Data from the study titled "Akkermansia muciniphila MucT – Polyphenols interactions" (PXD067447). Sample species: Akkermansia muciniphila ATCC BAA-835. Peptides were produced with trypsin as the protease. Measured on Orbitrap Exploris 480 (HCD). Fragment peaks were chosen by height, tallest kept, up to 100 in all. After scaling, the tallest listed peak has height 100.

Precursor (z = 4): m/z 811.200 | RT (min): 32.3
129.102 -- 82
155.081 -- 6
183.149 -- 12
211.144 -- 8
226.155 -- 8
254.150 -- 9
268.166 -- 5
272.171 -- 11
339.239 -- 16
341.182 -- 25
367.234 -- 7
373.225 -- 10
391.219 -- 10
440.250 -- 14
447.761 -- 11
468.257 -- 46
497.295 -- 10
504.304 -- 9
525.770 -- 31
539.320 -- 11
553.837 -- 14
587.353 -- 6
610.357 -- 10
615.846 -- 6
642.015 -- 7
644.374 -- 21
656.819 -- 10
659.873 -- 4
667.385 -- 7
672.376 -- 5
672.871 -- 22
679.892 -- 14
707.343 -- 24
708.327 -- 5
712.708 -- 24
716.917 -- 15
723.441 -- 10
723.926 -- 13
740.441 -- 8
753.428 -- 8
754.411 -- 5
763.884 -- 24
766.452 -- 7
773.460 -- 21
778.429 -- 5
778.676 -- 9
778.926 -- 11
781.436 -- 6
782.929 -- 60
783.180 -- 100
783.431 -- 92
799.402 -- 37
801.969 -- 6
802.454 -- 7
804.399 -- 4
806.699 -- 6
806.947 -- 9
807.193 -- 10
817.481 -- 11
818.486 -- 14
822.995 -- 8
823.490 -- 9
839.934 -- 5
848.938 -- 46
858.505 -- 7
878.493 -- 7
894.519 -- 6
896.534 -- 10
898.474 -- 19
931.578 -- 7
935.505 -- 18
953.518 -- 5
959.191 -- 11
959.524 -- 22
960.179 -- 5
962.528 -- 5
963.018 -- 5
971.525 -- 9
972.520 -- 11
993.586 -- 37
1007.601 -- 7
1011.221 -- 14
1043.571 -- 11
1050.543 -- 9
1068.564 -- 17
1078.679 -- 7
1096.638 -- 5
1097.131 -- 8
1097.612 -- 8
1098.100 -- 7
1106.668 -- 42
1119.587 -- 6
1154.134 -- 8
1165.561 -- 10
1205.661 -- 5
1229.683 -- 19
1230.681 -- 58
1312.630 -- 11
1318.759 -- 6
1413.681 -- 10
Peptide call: IPGVTVNRVAVPDKVVALTFDDGPHGTLTPR, probability 99%
Theoretical neutral mass: 3240.7619 Da
Matched intensity: 69%
Bond coverage: 22 of 30
Protein match: Polysaccharide deacetylase (Amuc_1500, B2UL49)
Position in protein: 76-106
Organism: Akkermansia muciniphila
Precursor neutral mass: 3240.771 Da
Residues whose order the peaks leave open: T5-A10, P12-D13, T27-L28, P30-R31
Assignments:
  155.081 internal-PG
  183.149 a2
  211.144 b2
  254.150 internal-PGV
  268.166 b3
  272.171 y2
  339.239 a4
  341.182 internal-PDK
  367.234 b4
  373.225 y3
  391.219 y7²⁺
  440.250 internal-VPDK
  468.257 y9²⁺
  504.304 b10²⁺
  525.770 y10²⁺
  539.320 internal-PDKVV
  553.837 b11²⁺
  587.353 y5
  610.357 internal-PDKVVA
  642.015 y18³⁺
  644.374 y6
  656.819 y12²⁺
  659.873 b13²⁺
  707.343 y13²⁺
  712.708 y20³⁺
  723.926 b14²⁺
  763.884 y14²⁺
  773.460 b15²⁺
  781.436 y7
  782.929 y30⁴⁺
  783.180 y30⁴⁺ M+1
  783.431 y30⁴⁺ M+2
  799.402 y15²⁺
  806.699 parent-H2O⁴⁺
  806.947 parent-NH3⁴⁺
  807.193 parent-NH3⁴⁺ M+1
  822.995 b16²⁺
  823.490 b16²⁺ M+1
  839.934 y16-H2O²⁺
  848.938 y16²⁺
  858.505 b17²⁺
  878.493 y8
  898.474 y17²⁺
  935.505 y9
  953.518 y18-H2O²⁺
  959.191 y27³⁺
  959.524 y27³⁺ M+1
  962.528 y18²⁺
  1007.601 b10
  1011.221 y29³⁺
  1043.571 y30³⁺
  1050.543 y10
  1068.564 y20²⁺
  1078.679 a11
  1096.638 b21²⁺
  1097.131 b21²⁺ M+1
  1106.668 b11
  1154.134 b22²⁺
  1165.561 y11
  1312.630 y12
  1318.759 b13
  1413.681 y13